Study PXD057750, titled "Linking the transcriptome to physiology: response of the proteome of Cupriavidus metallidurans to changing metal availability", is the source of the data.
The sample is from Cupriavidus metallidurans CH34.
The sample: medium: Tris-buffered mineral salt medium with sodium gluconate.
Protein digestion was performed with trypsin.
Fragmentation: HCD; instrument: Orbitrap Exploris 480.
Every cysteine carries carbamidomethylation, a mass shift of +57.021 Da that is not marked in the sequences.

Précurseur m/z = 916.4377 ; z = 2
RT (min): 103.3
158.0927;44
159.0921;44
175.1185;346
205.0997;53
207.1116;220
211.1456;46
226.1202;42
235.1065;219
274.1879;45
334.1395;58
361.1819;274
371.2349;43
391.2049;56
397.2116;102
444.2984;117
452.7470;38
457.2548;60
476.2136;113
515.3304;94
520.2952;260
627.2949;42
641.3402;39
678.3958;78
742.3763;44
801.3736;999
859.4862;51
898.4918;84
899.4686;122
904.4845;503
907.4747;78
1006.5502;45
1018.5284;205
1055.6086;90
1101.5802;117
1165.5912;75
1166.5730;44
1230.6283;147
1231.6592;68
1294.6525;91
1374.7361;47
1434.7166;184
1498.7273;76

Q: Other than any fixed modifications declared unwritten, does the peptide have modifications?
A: Yes, it is modified: oxidation on M7.

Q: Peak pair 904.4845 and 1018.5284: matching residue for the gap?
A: That is a gap of 114.0439, so it matches asparagine (N) (residue mass 114.0429).

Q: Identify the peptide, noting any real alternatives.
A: SFVGFEM[Oxidation]NPEYAGLVR (confident, 99%)

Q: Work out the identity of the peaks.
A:
- 175.1185: y1 +R
- 274.1879: y2 +V
- 444.2984: y4 +GL
- 515.3304: y5 +A
- 678.3958: y6 +Y
- 904.4845: y8 +PE
- 452.7470: y8^2
- 1018.5284: y9 +N
- 1498.7273: y13
- 235.1065: b2 +SF
- 391.2049: b4 +VG
- 158.0927: y1-NH3
- 207.1116: a2
- 334.1395: GFE internal